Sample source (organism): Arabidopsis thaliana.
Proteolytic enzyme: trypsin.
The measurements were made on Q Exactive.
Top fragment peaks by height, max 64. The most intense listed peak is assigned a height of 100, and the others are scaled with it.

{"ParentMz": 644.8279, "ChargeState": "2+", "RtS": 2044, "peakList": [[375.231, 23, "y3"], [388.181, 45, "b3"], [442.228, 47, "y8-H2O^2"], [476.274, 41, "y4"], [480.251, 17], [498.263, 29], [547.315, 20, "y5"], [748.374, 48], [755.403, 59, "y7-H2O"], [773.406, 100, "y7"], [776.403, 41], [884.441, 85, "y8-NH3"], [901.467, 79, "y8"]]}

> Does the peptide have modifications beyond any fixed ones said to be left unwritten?
Affirmative: cyclisation to pyroglutamate on the N-terminus.

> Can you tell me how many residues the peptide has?
Residue count: 11.

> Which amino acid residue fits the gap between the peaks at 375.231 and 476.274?
Observed difference: 101.043. Matching residue: threonine (T). Residue mass: 101.048.

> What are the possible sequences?
[Gln->pyro-Glu]-QYIQEPATVEK
Reliability: almost certain

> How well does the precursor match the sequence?
By calculation the m/z is 644.8246, which means an error of +5.1 ppm.

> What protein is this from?
Mitochondrial ATP synthase subunit G protein (C24_LOCUS19633, A0A5S9XWZ1), residues 55 to 65 (shared; other genes: 1).

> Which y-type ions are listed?
y3, y4, y5, y7 and y8.